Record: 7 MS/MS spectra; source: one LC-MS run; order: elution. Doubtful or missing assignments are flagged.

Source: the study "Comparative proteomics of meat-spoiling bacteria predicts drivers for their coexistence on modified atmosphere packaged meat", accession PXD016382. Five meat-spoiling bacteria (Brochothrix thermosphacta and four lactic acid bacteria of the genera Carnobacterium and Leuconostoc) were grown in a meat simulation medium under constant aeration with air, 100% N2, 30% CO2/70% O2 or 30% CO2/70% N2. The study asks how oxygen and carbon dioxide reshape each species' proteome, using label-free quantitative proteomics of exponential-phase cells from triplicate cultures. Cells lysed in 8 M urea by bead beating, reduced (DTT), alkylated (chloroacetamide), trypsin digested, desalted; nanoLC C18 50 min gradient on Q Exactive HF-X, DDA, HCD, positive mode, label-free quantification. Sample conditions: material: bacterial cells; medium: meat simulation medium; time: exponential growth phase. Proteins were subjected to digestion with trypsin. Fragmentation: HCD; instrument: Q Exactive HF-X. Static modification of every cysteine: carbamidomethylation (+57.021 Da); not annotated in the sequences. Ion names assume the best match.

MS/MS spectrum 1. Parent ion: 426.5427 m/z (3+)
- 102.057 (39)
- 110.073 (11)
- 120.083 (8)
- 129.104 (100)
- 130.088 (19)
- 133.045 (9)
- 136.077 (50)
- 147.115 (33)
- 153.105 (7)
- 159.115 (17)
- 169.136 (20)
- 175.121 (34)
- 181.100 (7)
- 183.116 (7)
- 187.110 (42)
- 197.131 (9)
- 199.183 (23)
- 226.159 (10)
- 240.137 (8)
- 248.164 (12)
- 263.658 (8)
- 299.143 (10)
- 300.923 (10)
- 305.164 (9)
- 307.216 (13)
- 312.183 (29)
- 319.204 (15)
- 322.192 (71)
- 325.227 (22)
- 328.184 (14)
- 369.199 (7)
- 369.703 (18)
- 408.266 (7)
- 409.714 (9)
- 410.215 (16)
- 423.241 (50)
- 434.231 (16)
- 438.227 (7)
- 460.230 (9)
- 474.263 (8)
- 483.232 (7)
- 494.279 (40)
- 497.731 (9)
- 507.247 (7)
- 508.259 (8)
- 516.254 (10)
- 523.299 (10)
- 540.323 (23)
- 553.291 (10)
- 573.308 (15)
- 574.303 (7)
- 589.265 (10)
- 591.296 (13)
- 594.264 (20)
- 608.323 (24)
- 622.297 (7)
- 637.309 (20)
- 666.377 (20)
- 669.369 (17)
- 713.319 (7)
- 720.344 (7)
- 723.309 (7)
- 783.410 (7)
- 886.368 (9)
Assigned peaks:
147.115,y1 +K
248.164,y2 +T
319.204,y3 +A
434.231,y4 +D
594.264,y5 +C
723.309,y6 +E
886.368,y7 +Y
129.104,y1-H2O
130.088,y1-NH3
102.057,Imm-E
133.045,Imm-C(cam)
136.077,Imm-Y
Assignment: VKYYECDATK as its M+1 isotope (confidence 0.99)
Matched intensity: 29%
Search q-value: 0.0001
Measured neutral mass: 1276.606 Da (M+1 peak)
Residues whose order the peaks leave open: V1-Y3

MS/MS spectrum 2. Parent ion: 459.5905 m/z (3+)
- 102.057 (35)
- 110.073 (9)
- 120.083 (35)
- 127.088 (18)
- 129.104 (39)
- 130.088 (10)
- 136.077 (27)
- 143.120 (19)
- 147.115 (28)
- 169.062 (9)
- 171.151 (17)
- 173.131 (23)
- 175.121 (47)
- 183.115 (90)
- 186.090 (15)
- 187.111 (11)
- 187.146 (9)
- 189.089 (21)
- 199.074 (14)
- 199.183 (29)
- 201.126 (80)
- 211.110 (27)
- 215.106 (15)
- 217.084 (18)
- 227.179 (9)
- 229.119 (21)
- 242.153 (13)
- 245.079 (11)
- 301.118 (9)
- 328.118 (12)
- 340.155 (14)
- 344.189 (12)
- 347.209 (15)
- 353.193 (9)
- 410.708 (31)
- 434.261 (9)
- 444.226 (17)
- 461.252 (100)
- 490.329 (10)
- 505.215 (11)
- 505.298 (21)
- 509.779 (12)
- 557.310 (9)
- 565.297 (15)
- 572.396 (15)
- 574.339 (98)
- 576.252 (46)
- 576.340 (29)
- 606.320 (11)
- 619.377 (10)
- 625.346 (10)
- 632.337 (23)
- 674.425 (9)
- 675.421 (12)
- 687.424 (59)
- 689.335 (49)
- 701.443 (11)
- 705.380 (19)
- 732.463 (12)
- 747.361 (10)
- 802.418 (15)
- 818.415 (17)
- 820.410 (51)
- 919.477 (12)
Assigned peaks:
175.121,y1 +R
347.209,y3 +TA
461.252,y4 +N
574.339,y5 +I
687.424,y6 +L
505.215,b4
576.252,b5 +A
689.335,b6 +I
802.418,b7 +L
444.226,y4-NH3
557.310,y5-NH3
301.118,NDA internal
Assignment: M(ox)KNDAILINTAR as its M+1 isotope (confidence 0.99)
Matched intensity: 31%
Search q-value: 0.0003
Measured neutral mass: 1375.750 Da (M+1 peak)
Residues whose order the peaks leave open: M1-D4, T10-A11

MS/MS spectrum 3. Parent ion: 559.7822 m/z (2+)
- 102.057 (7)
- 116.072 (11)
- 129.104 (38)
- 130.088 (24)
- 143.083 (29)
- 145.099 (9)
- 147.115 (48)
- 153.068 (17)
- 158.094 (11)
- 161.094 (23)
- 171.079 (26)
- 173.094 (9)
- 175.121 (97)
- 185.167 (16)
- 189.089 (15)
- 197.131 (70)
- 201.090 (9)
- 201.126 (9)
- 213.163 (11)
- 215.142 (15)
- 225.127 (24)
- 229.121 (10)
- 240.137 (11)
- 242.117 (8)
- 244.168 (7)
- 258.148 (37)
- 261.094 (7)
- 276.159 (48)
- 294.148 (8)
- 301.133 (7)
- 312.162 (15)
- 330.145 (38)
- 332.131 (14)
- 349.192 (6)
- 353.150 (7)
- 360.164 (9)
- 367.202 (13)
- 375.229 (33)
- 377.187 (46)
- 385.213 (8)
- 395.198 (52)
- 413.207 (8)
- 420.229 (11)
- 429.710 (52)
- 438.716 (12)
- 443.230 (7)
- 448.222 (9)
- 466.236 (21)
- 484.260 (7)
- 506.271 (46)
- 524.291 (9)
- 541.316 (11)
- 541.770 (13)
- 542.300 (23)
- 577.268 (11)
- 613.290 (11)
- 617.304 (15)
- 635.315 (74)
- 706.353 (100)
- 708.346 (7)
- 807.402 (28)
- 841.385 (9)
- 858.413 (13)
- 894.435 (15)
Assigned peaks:
147.115,y1 +K
276.159,y2 +E
375.229,y3 +V
506.271,y4 +M
635.315,y5 +E
706.353,y6 +A
807.402,y7 +T
894.435,y8 +S
225.127,b2 +(pyro)-EL
312.162,b3 +S
413.207,b4 +T
613.290,b6 +AE
129.104,y1-H2O
130.088,y1-NH3
258.148,y2-H2O
617.304,y5-H2O
438.716,y8-H2O²⁺
294.148,b3-H2O
395.198,b4-H2O
466.236,b5-H2O
197.131,a2
385.213,a4
145.099,TA-CO internal
161.094,ST-CO internal
171.079,ST-H2O internal
173.094,TA internal
189.089,ST internal
201.090,AE internal
201.126,LS internal
229.121,VE internal
261.094,EM internal
332.131,AEM internal
360.164,EMV internal
102.057,Imm-E
Assignment: (pyro)-ELSTAEMVEK (confidence 0.75)
Measured neutral mass: 1117.550 Da

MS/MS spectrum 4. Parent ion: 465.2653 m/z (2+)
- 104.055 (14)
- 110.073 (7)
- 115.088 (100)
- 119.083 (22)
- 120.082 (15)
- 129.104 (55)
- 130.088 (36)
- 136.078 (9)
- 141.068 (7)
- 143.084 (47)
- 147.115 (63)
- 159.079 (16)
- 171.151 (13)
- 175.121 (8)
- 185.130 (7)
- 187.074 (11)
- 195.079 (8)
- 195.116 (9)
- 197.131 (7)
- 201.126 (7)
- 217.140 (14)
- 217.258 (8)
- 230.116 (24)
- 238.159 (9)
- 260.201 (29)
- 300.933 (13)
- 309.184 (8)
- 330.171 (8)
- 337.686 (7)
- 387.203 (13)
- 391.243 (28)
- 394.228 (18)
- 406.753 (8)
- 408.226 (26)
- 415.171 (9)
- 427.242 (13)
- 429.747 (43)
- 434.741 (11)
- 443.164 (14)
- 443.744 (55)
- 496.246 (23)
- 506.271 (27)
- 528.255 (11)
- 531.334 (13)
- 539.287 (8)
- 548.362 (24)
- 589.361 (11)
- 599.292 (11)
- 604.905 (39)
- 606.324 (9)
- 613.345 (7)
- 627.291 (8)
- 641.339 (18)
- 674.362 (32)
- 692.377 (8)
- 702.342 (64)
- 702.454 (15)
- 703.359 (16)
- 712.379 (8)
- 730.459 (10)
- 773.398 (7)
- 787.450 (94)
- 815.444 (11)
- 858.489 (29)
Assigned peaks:
147.115,y1 +K
260.201,y2 +L
391.243,y3 +M
506.271,y4 +D
674.362,y6 +S(-h2o)V
337.686,y6²⁺
787.450,y7 +L
394.228,y7²⁺
858.489,y8 +A
429.747,y8²⁺
143.084,b2 +AA
539.287,b6
129.104,y1-H2O
130.088,y1-NH3
238.159,b3-H2O
115.088,a2
185.130,AL internal
415.171,S(-h2o)VDM internal
104.055,Imm-M
Assignment: AALS(-h2o)VDMLK (confidence 0.80)
Measured neutral mass: 928.516 Da

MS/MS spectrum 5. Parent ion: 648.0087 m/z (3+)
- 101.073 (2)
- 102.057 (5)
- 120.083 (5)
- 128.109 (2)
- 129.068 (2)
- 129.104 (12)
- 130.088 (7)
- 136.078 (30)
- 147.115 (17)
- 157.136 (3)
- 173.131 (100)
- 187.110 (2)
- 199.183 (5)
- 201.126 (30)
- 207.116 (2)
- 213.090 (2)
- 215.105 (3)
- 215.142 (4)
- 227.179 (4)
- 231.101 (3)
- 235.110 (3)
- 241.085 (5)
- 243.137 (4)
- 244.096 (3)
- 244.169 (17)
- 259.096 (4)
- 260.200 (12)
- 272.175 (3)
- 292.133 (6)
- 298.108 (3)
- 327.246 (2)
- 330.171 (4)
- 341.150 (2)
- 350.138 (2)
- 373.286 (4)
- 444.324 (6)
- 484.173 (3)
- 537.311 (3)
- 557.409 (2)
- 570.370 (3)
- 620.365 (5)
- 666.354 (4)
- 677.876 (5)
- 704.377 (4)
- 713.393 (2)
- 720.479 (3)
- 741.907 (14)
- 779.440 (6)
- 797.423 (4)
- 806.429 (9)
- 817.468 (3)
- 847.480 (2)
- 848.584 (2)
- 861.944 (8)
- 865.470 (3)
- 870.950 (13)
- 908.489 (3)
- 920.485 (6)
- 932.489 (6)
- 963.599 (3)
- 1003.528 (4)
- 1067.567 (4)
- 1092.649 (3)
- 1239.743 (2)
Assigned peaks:
147.115,y1 +K
260.200,y2 +L
373.286,y3 +L
444.324,y4 +A
557.409,y5 +I
720.479,y6 +Y
963.599,y8 +DK
1092.649,y9 +E
620.365,y10²⁺ +F
677.876,y11²⁺ +D
713.393,y12²⁺ +A
741.907,y13²⁺ +G
806.429,y14²⁺ +E
870.950,y15²⁺ +E
201.126,b2 +SL
330.171,b3 +E
129.104,y1-H2O
130.088,y1-NH3
797.423,y14-H2O²⁺
861.944,y15-H2O²⁺
173.131,a2
101.073,GA-CO internal
129.068,GA internal
199.183,LL-CO internal
215.142,LE-CO internal
227.179,LL internal
231.101,EE-CO internal
241.085,EE-H2O internal
243.137,LE internal
244.096,GAD internal
259.096,EE internal
102.057,Imm-E
120.083,Imm-F
136.078,Imm-Y
Assignment: SLEEGADFEDKYIALLK as its M+1 isotope (confidence 0.99)
Matched intensity: 76%
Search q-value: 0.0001
Measured neutral mass: 1941.004 Da (M+1 peak)
Residues whose order the peaks leave open: S1-L2, D10-K11

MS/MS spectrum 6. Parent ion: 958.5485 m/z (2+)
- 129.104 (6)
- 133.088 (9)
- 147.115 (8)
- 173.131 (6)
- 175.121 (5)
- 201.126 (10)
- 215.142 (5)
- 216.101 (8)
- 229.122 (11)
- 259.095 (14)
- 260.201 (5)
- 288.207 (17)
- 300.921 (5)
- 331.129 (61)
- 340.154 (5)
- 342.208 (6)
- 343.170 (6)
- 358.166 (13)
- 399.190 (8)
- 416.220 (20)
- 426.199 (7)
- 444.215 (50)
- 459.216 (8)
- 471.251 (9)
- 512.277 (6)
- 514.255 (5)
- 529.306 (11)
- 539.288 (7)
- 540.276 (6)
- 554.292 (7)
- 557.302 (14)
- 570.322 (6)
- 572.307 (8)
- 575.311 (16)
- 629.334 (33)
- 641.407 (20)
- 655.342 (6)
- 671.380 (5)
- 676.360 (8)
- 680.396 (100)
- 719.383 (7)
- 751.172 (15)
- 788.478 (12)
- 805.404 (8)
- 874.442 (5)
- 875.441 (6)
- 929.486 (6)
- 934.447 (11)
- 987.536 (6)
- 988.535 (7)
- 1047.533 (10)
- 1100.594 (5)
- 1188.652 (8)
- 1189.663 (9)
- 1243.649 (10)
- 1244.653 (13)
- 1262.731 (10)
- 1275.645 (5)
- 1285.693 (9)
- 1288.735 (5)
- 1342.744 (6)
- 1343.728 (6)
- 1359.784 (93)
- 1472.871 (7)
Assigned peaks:
147.115,y1 +K
260.201,y2 +L
641.407,y6
788.478,y7 +F
1262.731,y11
1359.784,y12 +P
680.396,y12²⁺
1472.871,y13 +L
216.101,b2 +TN
331.129,b3 +N(deam)
444.215,b4 +I
557.302,b5 +L
129.104,y1-H2O
426.199,b4-H2O
539.288,b5-H2O
540.276,b5-NH3
416.220,a4
529.306,a5
201.126,N(deam)I-CO internal
215.142,TI internal
229.122,N(deam)I internal
342.208,N(deam)IL internal
719.383,PPYTIF internal
Assignment: TNN(deam)ILPPYTIFPGQVLK (confidence 0.90) / TN(deam)NILPPYTIFPGQVLK (confidence 0.05)
Matched intensity: 58%
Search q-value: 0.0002
Species: Carnobacterium divergens
Measured neutral mass: 1915.082 Da
Residues whose order the peaks leave open: T1-N2, P7-I10, P12-V15

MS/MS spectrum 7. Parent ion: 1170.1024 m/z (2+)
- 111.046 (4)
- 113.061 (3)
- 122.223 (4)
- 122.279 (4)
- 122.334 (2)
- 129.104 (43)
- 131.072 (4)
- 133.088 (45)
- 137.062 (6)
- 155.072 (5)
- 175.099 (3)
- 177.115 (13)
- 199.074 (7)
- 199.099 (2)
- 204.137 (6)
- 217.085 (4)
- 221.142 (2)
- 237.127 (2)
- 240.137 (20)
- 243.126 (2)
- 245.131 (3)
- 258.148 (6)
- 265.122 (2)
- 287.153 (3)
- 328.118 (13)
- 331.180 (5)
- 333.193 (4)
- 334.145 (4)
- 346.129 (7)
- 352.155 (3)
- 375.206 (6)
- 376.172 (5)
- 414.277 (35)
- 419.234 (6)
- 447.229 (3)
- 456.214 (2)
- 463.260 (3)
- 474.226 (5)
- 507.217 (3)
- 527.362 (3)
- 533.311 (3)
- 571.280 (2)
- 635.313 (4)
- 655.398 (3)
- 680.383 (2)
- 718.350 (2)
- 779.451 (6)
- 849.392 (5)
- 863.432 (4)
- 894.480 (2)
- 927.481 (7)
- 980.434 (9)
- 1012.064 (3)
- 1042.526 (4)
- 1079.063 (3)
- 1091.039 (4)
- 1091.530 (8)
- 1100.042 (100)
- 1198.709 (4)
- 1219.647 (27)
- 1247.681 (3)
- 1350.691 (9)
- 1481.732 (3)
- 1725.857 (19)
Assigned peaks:
204.137,y2 +GK
414.277,y4 +PL
527.362,y5 +I
1247.681,y12
265.122,b2 +TY
352.155,b3 +S
129.104,y1-H2O
334.145,b3-H2O
447.229,b4-H2O
237.127,a2
Assignment: TYSLFTTNYGSIDNSFIPLGK as its M+1 isotope (confidence 0.85)
Matched intensity: 20%
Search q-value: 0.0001
Measured neutral mass: 2338.190 Da (M+1 peak)
Residues whose order the peaks leave open: T1-Y2, L4-Y9, G10-F16, P18-L19, G20-K21